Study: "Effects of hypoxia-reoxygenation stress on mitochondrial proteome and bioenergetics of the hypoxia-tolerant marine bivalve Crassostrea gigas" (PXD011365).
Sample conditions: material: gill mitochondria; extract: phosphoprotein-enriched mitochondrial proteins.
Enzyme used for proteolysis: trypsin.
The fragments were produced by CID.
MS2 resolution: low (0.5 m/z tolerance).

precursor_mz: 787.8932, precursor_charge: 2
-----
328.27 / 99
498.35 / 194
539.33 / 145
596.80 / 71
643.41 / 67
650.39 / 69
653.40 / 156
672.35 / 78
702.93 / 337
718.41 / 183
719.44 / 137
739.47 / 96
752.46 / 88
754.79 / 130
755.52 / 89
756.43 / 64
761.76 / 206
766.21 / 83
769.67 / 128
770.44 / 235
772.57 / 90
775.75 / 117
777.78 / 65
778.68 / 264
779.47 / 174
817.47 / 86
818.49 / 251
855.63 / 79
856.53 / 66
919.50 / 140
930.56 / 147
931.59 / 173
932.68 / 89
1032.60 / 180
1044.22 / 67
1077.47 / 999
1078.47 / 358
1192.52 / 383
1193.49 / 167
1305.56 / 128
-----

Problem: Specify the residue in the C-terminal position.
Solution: R = arginine.

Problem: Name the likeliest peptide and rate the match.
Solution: AVVLDPSNEFNVDR (very strong, 99%)

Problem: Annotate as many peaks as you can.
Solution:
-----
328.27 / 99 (unassigned)
498.35 / 194 (b5)
539.33 / 145 (y9++)
596.80 / 71 (y10++)
643.41 / 67 (unassigned)
650.39 / 69 (y5)
653.40 / 156 (y11++)
672.35 / 78 (unassigned)
702.93 / 337 (y12++)
718.41 / 183 (unassigned)
719.44 / 137 (unassigned)
739.47 / 96 (unassigned)
752.46 / 88 (y13++)
754.79 / 130 (unassigned)
755.52 / 89 (unassigned)
756.43 / 64 (unassigned)
761.76 / 206 (unassigned)
766.21 / 83 (unassigned)
769.67 / 128 (unassigned)
770.44 / 235 (unassigned)
772.57 / 90 (unassigned)
775.75 / 117 (unassigned)
777.78 / 65 (unassigned)
778.68 / 264 (unassigned)
779.47 / 174 (unassigned)
817.47 / 86 (unassigned)
818.49 / 251 (unassigned)
855.63 / 79 (unassigned)
856.53 / 66 (unassigned)
919.50 / 140 (unassigned)
930.56 / 147 (unassigned)
931.59 / 173 (unassigned)
932.68 / 89 (unassigned)
1032.60 / 180 (unassigned)
1044.22 / 67 (unassigned)
1077.47 / 999 (y9)
1078.47 / 358 (y9 isotope)
1192.52 / 383 (y10)
1193.49 / 167 (y10 isotope)
1305.56 / 128 (y11)
-----

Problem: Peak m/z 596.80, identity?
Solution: Identity of m/z 596.80: y10++ - the last 10 residues (DPSNEFNVDR), charge 2+.

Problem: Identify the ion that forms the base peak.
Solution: At m/z 1077.47: y9, corresponding to the last 9 residues (PSNEFNVDR), charge 1+.